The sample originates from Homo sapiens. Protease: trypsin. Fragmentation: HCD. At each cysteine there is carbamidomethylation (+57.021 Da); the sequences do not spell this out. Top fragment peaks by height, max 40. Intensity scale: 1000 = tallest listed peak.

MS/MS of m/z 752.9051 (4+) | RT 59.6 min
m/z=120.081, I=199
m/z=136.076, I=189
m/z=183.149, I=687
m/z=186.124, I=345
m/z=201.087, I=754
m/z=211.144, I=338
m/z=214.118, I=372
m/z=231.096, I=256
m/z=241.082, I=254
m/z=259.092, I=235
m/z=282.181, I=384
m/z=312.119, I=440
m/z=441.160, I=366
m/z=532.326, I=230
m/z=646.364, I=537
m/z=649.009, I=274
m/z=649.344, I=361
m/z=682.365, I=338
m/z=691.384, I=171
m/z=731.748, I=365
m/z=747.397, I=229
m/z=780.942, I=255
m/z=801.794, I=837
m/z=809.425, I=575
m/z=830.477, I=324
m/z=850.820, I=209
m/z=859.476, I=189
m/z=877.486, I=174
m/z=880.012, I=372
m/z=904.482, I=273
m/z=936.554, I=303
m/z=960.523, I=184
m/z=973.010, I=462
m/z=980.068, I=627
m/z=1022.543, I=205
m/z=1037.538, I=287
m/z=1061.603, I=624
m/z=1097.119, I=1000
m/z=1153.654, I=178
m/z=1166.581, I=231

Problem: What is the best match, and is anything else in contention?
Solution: EEAEFPIAYSIVVHHKIEMLDRLLR (high)

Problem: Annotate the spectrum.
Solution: y(12)++ = 780.942; y(13)++ +V = 830.477; y(14)++ +V = 880.012; y(15)++ +I = 936.554; y(16)++ +S = 980.068; y(17)++ +Y = 1061.603; y(18)++ +A = 1097.119; y(18)+++ = 731.748; y(19)++ +I = 1153.654; y(20)+++ +P = 801.794; y(21)+++ +F = 850.820; y(24)+++ +EAE = 960.523; b(2) +EE = 259.092; b(2)-H2O = 241.082; b(3)-H2O = 312.119; b(4)-H2O = 441.160; a(2) = 231.096; int(PI-CO) = 183.149; int(EA) = 201.087; int(PI) = 211.144; int(PIA) = 282.181; Imm-F = 120.081; Imm-Y = 136.076

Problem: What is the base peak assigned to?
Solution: That's y(18)++ at m/z 1097.119, in other words the last 18 residues (AYSIVVHHKIEMLDRLLR), charge 2+.